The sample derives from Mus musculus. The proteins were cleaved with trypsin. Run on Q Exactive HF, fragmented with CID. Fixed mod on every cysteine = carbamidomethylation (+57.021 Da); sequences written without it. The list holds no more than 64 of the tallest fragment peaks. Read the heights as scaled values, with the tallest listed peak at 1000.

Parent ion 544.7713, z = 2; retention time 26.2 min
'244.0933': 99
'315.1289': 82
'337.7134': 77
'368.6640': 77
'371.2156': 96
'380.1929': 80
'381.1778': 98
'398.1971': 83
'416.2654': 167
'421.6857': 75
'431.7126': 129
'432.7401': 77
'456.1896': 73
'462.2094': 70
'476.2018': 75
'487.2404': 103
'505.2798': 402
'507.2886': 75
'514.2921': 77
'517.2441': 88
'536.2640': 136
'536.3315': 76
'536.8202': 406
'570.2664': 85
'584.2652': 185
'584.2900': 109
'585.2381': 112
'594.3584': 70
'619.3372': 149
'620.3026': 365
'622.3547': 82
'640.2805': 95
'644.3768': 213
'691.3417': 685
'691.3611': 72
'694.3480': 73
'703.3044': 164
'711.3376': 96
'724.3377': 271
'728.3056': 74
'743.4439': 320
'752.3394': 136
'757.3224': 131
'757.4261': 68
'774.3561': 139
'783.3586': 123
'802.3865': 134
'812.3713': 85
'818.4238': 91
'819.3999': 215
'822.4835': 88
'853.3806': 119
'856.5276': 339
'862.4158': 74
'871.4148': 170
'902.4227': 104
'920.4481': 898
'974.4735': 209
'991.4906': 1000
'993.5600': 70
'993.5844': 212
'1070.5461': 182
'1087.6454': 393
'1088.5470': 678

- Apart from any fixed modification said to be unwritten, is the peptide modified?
  Negative.

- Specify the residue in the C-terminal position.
  Lysine (K)

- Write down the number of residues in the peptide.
  Length: 10 residues.

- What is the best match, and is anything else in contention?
  PATQADWTAK 0.99

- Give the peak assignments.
  505.2798 (y4), 620.3026 (y5), 691.3417 (y6), 819.3999 (y7), 920.4481 (y8), 991.4906 (y9), 398.1971 (b4), 584.2652 (b6), 802.3865 (y7-17), 902.4227 (y8-18), 974.4735 (y9-17), 487.2404 (y9-18^2+), 380.1929 (b4-18), 381.1778 (b4-17), 752.3394 (b7-18), 853.3806 (b8-18), 536.2640 (parent-17^2+), 315.1289 (int QAD)

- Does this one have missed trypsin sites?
  No site was missed.